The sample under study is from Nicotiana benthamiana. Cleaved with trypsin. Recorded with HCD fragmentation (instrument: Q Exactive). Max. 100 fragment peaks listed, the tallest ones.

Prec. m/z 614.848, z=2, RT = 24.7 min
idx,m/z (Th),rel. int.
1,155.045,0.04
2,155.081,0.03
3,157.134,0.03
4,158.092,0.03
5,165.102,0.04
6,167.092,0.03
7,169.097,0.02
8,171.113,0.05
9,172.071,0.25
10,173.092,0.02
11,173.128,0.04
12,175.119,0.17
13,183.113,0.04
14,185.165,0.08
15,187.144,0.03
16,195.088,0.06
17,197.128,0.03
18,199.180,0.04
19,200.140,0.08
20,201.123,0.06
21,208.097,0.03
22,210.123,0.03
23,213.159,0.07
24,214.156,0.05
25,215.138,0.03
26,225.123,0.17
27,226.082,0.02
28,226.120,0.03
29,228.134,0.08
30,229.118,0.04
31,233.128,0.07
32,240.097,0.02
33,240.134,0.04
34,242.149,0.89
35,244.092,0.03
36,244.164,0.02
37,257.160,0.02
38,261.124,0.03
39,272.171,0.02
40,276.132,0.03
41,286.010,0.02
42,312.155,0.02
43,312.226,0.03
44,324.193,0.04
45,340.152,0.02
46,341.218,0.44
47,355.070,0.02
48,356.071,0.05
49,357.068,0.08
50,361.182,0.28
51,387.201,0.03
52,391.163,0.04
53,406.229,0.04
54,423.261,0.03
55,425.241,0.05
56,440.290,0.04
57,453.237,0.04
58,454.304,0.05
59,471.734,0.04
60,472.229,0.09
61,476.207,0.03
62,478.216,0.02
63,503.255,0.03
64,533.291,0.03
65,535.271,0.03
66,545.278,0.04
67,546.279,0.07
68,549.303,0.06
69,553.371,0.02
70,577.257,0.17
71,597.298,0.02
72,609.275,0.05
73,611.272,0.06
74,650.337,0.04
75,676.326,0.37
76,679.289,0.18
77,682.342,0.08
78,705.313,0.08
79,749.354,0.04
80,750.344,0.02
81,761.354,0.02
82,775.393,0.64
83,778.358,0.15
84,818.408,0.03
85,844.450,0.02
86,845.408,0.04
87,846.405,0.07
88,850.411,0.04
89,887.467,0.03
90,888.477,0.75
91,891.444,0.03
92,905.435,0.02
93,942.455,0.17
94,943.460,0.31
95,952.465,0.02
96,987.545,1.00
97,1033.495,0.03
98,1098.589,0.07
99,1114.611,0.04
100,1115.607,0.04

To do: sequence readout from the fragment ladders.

The neutral mass is 1227.681 Da for the 2+ precursor at m/z 614.848.

The y ions, taken from the C-terminus, build up from water plus a proton (19.018):
y1 175.119: +156.101 = R
y? 361.182: +186.063 = a gap (could be W, or A + D, or E + G, in either order)
y? 476.207: +115.025 = D
y? 577.257: +101.050 = T
y? 676.326: +99.069 = V
y? 775.393: +99.067 = V
y? 888.477: +113.084 = L/I
y? 987.545: +99.068 = V
y? 1115.607: +128.062 = Q
MH+ exceeds the last y ion by 113.08, corresponding to L/I

Starting from a proton (1.007), the b series reads from the N-terminus:
b2 242.149: +241.142 = a gap (could be L/I + Q, in either order)
b3 341.218: +99.069 = V
b4 454.304: +113.086 = L/I
b5 553.371: +99.067 = V

Putting the steps together: LQVLVVTD[gap 186.063]R. This is not a full sequence. L stands for leucine or isoleucine, which have the same mass.

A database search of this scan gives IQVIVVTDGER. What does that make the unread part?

GE weighs 186.064, for the gap of 186.063.
Calculated mass 1227.682 Da; observed 1227.681 Da.

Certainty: very high, 99%
Interpreted peaks: 175.119 = y1 +R; 361.182 = y3 +GE; 476.207 = y4 +D; 577.257 = y5 +T; 676.326 = y6 +V; 775.393 = y7 +V; 888.477 = y8 +I; 987.545 = y9 +V; 1115.607 = y10 +Q; 242.149 = b2 +IQ; 341.218 = b3 +V; 454.304 = b4 +I; 553.371 = b5 +V; 158.092 = y1-NH3; 549.303 = y10-H2O++; 225.123 = b2-NH3; 324.193 = b3-NH3; 214.156 = a2; 173.128 = int(VT-CO); 183.113 = int(VT-H2O); 185.165 = int(VI-CO); 200.140 = int(QV-CO); 201.123 = int(VT); 213.159 = int(VI); 228.134 = int(QV); 312.226 = int(VIV)
Probably mixed in: GNIPYFETSAK, 2+, precursor 613.81. Ions: 172.071 = b2; 406.229 = y4; 535.271 = y5; 682.342 = y6; 845.408 = y7; 942.455 = y8